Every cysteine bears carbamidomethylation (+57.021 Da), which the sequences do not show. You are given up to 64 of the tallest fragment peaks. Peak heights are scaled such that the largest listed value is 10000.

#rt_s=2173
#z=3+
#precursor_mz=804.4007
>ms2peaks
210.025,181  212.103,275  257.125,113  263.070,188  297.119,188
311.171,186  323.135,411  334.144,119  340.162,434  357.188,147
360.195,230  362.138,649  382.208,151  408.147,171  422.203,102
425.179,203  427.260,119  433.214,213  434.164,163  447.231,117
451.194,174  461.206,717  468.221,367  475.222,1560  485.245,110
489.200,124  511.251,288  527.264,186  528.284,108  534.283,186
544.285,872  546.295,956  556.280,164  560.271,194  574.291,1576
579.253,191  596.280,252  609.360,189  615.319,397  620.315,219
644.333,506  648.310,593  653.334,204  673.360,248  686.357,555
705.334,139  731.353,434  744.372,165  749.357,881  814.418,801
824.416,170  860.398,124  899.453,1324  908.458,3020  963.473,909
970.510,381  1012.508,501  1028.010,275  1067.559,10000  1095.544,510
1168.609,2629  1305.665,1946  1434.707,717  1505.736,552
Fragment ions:
447.231: y4
544.285: y5
615.319: y6
686.357: y7
814.418: y8
970.510: y10
1067.559: y11
534.283: y11^2+
1168.609: y12
1305.665: y13
653.334: y13^2+
1434.707: y14
1505.736: y15
824.416: y17^2+
908.458: y19^2+
212.103: b2
340.162: b3
468.221: b4
596.280: b5
644.333: y13-H2O^2+
744.372: y15-H2O^2+
899.453: y19-H2O^2+
963.473: y20-H2O^2+
1028.010: y21-NH3^2+
323.135: b3-NH3
451.194: b4-NH3
579.253: b5-NH3
257.125: int(QQ)
311.171: int(PAAA)
382.208: int(PGVQ)
511.251: int(PAAAAE)
Suggested sequence: [+26.0157]-QGQQQPAAAAEHTPGVQAAPTGNR (strong)
Mods: an acetaldehyde adduct on the N-terminus | Calculated monoisotopic mass: 2410.1738 Da | Matched intensity: 70% | Bonds covered: 16 of 23 | Protein: Uncharacterized protein (CHLRE_06g278102v5, A0A2K3DNW4) | Location: 169-192 | Order taken from the database: Q1-G2, P6-A7, G15-V16, T21-R24

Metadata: Sample from Chlamydomonas reinhardtii. Sample conditions: material: isolated lipid droplets; treatment: nitrogen starvation; genotype: wild type. The digesting enzyme was trypsin. For these measurements the instrument was Q Exactive HF.